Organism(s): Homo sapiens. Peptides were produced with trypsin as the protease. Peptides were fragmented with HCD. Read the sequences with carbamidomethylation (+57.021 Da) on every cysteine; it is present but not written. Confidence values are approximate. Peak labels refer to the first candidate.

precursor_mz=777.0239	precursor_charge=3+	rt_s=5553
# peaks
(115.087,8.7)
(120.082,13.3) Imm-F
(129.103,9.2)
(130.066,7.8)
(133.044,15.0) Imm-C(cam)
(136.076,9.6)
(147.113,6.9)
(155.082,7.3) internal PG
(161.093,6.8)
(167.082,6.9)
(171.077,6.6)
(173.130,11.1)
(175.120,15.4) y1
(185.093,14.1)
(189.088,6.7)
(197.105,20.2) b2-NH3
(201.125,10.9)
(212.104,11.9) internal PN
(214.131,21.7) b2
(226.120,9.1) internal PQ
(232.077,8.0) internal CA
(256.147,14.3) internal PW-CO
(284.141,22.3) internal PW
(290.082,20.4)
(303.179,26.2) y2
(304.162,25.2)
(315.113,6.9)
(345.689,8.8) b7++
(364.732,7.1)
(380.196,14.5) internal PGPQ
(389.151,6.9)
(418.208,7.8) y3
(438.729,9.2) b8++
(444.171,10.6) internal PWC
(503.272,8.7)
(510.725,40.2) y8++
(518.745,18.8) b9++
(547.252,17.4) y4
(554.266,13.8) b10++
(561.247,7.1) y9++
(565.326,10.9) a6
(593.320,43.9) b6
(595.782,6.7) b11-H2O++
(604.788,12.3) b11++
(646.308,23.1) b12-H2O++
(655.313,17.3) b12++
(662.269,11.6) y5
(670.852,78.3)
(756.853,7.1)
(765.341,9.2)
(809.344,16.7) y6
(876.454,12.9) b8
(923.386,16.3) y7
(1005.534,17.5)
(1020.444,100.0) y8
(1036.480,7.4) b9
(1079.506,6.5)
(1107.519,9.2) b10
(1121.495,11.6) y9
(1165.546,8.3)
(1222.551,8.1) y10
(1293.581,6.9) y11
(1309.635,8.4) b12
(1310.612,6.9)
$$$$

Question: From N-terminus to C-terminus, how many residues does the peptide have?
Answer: It has 20 residues.

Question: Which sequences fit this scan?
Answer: GRPGPQPWCATTPNFDQ(deam)DQR (probable, 85%); alternatively GRPGPQPWCATTPNFDQDQ(deam)R (unlikely, 10%)
The doubt is over which residue is modified.